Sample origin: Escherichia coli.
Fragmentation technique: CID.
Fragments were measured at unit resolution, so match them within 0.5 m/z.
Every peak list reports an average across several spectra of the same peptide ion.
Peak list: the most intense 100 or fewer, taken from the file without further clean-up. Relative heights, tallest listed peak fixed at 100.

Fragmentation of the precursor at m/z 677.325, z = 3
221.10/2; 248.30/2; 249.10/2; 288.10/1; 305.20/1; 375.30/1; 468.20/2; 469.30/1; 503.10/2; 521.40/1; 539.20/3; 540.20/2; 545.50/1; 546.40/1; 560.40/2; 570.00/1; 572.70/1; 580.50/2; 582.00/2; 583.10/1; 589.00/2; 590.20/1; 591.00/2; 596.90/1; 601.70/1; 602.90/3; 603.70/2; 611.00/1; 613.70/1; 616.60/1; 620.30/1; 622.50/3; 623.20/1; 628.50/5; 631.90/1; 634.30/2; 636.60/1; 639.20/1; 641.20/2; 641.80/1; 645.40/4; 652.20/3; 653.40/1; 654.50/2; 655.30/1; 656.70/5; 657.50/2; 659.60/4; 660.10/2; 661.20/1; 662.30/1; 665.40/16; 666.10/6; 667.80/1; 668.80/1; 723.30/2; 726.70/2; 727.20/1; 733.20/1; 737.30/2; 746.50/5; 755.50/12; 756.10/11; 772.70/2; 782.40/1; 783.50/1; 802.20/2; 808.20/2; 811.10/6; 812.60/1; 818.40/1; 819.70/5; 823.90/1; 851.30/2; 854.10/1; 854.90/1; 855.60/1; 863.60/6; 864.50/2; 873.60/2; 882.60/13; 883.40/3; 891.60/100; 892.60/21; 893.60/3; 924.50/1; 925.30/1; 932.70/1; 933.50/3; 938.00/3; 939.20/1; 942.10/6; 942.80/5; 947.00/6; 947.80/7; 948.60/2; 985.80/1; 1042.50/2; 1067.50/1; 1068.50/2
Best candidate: FTGSQGTFHSEQAIAYGTK
Conf.: very high, 99%
Modified residues: none; Formula: C90H132N24O30; Share of listed intensity explained: 39%; Source protein: Succinate--CoA ligase [ADP-forming] subunit alpha (sucD, P0AGE9); Position in protein: 16-34; Order not fixed by the main ion series: G3-Q5, G6-F8, H9-Q12, A13-I14, Y16-K19
Interpreted peaks:
ion	m/z
b2	249.10
y4	468.20
y4 isotope	469.30
y5	539.20
y11 2+	602.90
b12 2+	654.50
y7	723.30
y14 2+	755.50
y17-H2O 2+	882.60
y17 2+	891.60
y18 2+	942.10